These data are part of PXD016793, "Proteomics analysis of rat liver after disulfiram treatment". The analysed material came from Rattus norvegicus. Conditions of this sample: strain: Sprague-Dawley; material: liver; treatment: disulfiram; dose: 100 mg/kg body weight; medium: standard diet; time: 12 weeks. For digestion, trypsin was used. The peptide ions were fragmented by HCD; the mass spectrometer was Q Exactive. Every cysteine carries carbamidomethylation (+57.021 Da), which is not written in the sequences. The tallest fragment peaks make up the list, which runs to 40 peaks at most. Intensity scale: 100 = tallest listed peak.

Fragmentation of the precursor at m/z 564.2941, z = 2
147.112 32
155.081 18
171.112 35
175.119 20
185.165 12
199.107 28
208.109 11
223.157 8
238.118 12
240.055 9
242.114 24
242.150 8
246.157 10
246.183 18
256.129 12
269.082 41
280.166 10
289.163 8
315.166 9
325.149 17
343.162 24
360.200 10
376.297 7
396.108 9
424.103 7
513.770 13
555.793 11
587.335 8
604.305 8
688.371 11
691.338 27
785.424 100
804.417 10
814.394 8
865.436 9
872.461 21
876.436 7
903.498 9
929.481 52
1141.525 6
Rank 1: TPGSPTNLANR - 0.99
Chemical formula: C46H78N16O17; Source protein: Heparan sulfate proteoglycan 2 (Hspg2, F1LTJ5); Location: 3727-3737; Taxon: Rattus norvegicus; Measured neutral mass: 1126.574 Da; Cleavage: one end was not made by the enzyme; Residues the ladder does not order: N7-L8
Peaks accounted for:
147.112 32 "n/a"
155.081 18 "int(PG)"
171.112 35 "a2+"
175.119 20 "y1+"
185.165 12 "n/a"
199.107 28 "b2+"
208.109 11 "n/a"
223.157 8 "n/a"
238.118 12 "b3-H2O+"
240.055 9 "n/a"
242.114 24 "int(PGS)"
242.150 8 "n/a"
246.157 10 "n/a"
246.183 18 "n/a"
256.129 12 "b3+"
269.082 41 "n/a"
280.166 10 "n/a"
289.163 8 "y2+"
315.166 9 "a4+"
325.149 17 "b4-H2O+"
343.162 24 "b4+"
360.200 10 "y3+"
376.297 7 "n/a"
396.108 9 "n/a"
424.103 7 "n/a"
513.770 13 "y10++"
555.793 11 "n/a"
587.335 8 "y5+"
604.305 8 "n/a"
688.371 11 "y6+"
691.338 27 "n/a"
785.424 100 "y7+"
804.417 10 "n/a"
814.394 8 "n/a"
865.436 9 "n/a"
872.461 21 "y8+"
876.436 7 "n/a"
903.498 9 "n/a"
929.481 52 "y9+"
1141.525 6 "n/a"